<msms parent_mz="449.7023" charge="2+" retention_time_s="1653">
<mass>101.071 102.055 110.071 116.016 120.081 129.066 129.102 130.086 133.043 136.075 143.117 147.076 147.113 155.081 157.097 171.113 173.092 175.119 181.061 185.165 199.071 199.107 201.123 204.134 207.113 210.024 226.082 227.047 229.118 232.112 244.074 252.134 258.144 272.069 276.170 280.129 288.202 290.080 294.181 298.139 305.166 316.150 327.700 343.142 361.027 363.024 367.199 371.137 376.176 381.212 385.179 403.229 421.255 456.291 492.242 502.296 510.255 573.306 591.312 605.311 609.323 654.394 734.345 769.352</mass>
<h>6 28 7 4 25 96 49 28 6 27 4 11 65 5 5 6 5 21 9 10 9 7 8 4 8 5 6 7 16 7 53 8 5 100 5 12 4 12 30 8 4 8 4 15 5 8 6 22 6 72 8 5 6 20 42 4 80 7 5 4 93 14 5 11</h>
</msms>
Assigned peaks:
272.069  b2-H2O
609.323  y5
510.255  y4
381.212  y3
147.113  y1
129.102  y1-H2O
492.242  y4-H2O
294.181  y2
102.055  a1
130.086  y1-NH3
120.081  imm(F)
371.137  b3-H2O
229.118  VE internal
290.080  b2
769.352  y6
298.139  VES-H2O internal
201.123  VE-CO internal
385.179  y6++
316.150  VES internal
133.043  imm(C(cam))
376.176  y6-H2O++
276.170  y2-H2O
591.312  y5-H2O
305.166  y5++
Possible sequences:
#1 EC(cam)VESFK: 99%
Mods: carbamidomethylation on C2; Formula: C38H59N9O14S; Calculated mass: 897.3902 Da; Error: -0.2 ppm; Share of listed intensity explained: 62%; Bond coverage: 6 of 6; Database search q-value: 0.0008; Source protein: NAD-dependent epimerase/dehydratase domain-containing protein (AXG93_2772s1030, A0A176WGH7); Position in protein: 311-317; Neutral mass: 897.390 Da

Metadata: Source organism: Marchantia polymorpha. Sample conditions: run type: fraction series; material: thallus with rhizoids; pooled conditions: Tak-1, Tak-2, Mpfer-1, Mpmri-1; extract: strong cation exchange fractionation; fraction: SCX fraction 5. Digested with trypsin. Fragmentation was carried out by HCD, with Q Exactive Plus as the instrument.